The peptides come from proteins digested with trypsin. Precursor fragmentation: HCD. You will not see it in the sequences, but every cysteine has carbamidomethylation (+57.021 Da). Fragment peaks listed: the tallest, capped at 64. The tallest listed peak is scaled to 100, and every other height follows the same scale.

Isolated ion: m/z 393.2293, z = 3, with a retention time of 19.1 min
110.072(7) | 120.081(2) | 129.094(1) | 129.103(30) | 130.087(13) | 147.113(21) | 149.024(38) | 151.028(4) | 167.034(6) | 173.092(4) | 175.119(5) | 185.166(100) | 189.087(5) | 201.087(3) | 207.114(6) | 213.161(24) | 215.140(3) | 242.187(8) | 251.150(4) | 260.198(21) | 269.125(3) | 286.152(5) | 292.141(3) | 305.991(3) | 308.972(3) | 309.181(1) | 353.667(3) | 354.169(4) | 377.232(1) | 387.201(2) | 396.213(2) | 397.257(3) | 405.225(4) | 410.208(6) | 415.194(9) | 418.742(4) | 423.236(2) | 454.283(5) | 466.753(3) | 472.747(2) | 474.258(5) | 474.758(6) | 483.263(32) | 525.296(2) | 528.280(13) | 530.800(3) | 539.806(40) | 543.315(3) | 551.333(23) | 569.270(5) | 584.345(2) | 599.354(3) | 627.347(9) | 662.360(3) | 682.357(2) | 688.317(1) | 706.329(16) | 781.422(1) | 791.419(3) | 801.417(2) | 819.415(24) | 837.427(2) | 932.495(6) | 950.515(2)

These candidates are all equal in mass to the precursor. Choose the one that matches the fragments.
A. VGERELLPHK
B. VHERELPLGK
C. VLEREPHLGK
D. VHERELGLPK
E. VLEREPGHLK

E. The number of matched b and y ions is 2 for A, 2 for B, 8 for C, 2 for D and 11 for E.

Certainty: 99%
Assigned peaks: 185.166 a2; 539.806 y9²⁺; 483.263 y8²⁺; 129.103 y1-H2O; 213.161 b2; 551.333 y5; 260.198 y2; 147.113 y1; 130.087 y1-NH3; 528.280 int(LERE); 415.194 int(ERE); 627.347 b5; 242.187 y2-H2O; 110.072 H immonium; 474.758 y8-H2O²⁺ isotope; 474.258 y8-H2O²⁺; 286.152 int(ER); 454.283 y4; 405.225 int(PGHL); 418.742 y7²⁺; 251.150 int(HL); 662.360 y6-H2O; 599.354 a5; 530.800 y9-H2O²⁺; 292.141 int(PGH); 397.257 y3; 781.422 b7